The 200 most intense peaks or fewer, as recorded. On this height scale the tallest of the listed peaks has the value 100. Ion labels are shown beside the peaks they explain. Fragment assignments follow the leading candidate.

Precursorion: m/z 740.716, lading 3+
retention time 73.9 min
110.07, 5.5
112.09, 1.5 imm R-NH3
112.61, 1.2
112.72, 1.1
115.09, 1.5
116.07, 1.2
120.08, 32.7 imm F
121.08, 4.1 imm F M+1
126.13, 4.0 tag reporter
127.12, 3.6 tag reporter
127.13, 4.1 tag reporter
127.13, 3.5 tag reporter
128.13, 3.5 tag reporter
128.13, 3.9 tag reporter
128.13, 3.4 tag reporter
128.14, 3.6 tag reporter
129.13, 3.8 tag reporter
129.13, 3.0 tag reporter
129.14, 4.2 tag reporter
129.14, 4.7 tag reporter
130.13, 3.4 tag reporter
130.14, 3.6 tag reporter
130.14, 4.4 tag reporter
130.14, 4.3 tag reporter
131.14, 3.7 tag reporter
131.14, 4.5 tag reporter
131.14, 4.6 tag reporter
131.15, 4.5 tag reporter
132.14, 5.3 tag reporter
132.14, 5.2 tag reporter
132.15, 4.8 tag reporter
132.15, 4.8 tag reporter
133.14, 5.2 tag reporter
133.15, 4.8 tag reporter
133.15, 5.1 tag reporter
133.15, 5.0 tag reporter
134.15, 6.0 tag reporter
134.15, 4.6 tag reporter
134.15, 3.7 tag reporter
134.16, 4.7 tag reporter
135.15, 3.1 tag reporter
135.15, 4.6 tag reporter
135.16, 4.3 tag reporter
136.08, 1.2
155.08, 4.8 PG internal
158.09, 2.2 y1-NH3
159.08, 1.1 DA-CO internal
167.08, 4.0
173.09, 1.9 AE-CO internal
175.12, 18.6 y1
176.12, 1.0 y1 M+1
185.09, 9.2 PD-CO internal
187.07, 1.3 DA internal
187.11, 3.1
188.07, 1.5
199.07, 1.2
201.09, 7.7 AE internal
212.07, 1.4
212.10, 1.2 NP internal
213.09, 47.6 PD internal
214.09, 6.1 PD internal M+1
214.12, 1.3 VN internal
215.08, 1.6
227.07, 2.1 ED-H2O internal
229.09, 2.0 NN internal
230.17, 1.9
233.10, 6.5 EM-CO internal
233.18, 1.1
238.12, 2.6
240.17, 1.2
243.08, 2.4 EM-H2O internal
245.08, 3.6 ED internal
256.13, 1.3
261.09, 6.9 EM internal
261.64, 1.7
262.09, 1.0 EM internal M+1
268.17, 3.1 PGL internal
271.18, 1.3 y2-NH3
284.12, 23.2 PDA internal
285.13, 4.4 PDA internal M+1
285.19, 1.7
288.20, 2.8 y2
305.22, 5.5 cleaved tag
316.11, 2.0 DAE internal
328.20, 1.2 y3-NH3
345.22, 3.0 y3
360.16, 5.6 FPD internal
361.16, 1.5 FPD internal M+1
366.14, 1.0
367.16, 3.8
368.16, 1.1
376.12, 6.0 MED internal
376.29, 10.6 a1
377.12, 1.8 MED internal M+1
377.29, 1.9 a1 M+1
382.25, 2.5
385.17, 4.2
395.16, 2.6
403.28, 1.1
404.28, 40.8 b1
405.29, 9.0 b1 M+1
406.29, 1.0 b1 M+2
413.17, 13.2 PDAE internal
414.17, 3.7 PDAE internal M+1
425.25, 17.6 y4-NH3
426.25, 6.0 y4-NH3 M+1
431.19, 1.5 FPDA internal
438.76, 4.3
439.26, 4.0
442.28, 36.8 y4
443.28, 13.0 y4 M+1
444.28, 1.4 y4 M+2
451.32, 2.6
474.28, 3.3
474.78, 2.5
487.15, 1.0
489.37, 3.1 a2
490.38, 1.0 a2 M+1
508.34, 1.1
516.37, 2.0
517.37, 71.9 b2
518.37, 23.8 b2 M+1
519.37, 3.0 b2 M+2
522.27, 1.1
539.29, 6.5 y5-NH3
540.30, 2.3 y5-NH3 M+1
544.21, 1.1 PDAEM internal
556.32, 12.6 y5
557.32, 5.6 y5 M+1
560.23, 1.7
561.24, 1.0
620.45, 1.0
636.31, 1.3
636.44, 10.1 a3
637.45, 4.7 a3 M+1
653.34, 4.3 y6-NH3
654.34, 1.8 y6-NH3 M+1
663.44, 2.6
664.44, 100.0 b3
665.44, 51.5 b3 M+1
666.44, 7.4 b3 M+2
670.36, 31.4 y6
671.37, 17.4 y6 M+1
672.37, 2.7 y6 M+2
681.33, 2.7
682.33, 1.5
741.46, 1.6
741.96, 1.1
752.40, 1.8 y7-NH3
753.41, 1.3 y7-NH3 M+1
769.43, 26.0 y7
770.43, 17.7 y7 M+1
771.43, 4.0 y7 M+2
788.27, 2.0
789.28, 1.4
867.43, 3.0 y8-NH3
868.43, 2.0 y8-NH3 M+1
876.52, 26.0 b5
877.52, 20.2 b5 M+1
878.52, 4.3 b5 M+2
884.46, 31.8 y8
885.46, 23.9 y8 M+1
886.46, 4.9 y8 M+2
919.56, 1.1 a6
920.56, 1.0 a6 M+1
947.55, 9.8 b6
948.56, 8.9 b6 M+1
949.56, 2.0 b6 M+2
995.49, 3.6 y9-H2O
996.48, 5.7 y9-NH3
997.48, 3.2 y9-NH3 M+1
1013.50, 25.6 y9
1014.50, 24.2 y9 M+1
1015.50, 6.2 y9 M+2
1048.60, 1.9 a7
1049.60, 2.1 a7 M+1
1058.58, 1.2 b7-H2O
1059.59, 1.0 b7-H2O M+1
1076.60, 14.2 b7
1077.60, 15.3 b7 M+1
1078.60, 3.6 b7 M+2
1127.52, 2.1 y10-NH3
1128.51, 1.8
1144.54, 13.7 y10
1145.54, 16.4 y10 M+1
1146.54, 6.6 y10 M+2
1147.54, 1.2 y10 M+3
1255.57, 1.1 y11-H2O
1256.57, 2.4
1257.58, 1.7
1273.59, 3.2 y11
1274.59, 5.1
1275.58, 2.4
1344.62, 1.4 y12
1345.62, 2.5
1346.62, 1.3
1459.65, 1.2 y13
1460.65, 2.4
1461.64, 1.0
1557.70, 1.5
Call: [+304.2071]-VIFPDAEMEDVNNPGLR
Confidence: almost certain
Alternatives: none close
Explained intensity: 92%; Bonds covered: 16 of 16; Protein's organism: Homo sapiens; Observed mass: 2219.126 Da

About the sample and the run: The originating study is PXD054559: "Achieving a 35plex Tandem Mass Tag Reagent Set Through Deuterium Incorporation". The sample was obtained from Homo sapiens. Sample details: material: cells. Proteolysis was carried out with trypsin. Fragmentation | HCD.